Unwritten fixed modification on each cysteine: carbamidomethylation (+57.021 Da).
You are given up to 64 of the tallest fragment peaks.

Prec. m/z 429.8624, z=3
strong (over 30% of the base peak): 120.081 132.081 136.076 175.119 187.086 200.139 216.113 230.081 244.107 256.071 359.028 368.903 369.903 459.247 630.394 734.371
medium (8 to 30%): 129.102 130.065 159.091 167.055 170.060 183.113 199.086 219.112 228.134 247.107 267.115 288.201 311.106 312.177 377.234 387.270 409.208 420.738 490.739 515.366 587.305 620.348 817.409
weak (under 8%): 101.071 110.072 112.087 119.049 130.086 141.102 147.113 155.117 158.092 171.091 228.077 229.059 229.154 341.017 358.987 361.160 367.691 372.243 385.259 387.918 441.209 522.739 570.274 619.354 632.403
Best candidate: GWYM[Oxidation]FQFHR
Conf.: 99%
Modified residues: oxidation on M4
Elemental formula: C62H78N16O13S
Calculated monoisotopic mass: 1286.5655 Da
Intensity explained: 37%
Bond coverage: 7 of 8
Source protein: DNA (cytosine-5)-methyltransferase 3-like (Dnmt3l, Q9CWR8)
Taxon: Mus musculus
Neutral mass: 1286.565 Da
Specificity: one end was not made by the enzyme
Order not fixed by the main ion series: G1-W2
Assigned peaks:
immonium Q	101.071
immonium H	110.072
immonium R-NH3	112.087
immonium F	120.081
immonium Y	136.076
y1-NH3	158.092
immonium W	159.091
y1	175.119
a2	216.113
b2	244.107
y2	312.177
y5^2	367.691
y6-CH4SO^2	409.208
y6^2	441.209
y3	459.247
y7-CH4SO^2	490.739
y7^2	522.739
y4-NH3	570.274
y4	587.305
y5	734.371
y6-CH4SO	817.409

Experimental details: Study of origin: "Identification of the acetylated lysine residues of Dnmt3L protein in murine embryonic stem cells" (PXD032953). In terms of species, the sample is from Mus musculus. The proteins had been digested by trypsin. Spectra were acquired on Q Exactive.